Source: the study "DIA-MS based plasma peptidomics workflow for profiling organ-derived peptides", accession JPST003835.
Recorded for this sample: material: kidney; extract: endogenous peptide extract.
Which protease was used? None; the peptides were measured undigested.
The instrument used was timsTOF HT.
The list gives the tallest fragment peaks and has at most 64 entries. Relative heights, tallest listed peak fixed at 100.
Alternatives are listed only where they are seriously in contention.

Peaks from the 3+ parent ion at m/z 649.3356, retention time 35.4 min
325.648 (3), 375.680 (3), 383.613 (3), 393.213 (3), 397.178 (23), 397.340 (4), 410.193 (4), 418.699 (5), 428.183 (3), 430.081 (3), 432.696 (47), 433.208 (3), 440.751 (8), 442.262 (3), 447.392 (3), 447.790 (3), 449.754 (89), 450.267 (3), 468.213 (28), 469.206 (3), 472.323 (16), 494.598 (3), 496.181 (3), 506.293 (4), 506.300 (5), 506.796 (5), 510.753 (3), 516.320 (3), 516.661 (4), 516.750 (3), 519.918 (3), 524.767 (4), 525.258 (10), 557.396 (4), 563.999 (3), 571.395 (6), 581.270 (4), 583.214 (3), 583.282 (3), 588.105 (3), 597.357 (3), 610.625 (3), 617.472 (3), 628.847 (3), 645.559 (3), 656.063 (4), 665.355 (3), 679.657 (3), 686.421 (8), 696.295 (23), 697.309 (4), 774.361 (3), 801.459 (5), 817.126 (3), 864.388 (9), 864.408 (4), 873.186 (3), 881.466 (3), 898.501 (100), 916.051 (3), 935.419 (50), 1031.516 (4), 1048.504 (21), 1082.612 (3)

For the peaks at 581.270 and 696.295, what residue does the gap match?
A difference of 115.025 is observed; it matches aspartate (D), residue mass 115.027.

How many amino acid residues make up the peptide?
Number of residues: 19.

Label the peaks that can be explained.
472.323 -> y4+ | 571.395 -> y5+ | 686.421 -> y6+ | 801.459 -> y7+ | 898.501 -> y8+ | 449.754 -> y8++ | 506.293 -> y9++ | 1082.612 -> y10+ | 581.270 -> b6+ | 696.295 -> b7+ | 397.178 -> b8++ | 864.388 -> b9+ | 432.696 -> b9++ | 935.419 -> b10+ | 468.213 -> b10++ | 1048.504 -> b11+ | 524.767 -> b11++ | 881.466 -> y8-NH3+ | 440.751 -> y8-H2O++

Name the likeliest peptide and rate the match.
LSHGDADPAALPDDVALRI (confidence 99%)

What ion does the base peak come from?
m/z 898.501 is y8+: the last 8 residues (PDDVALRI), charge 1+.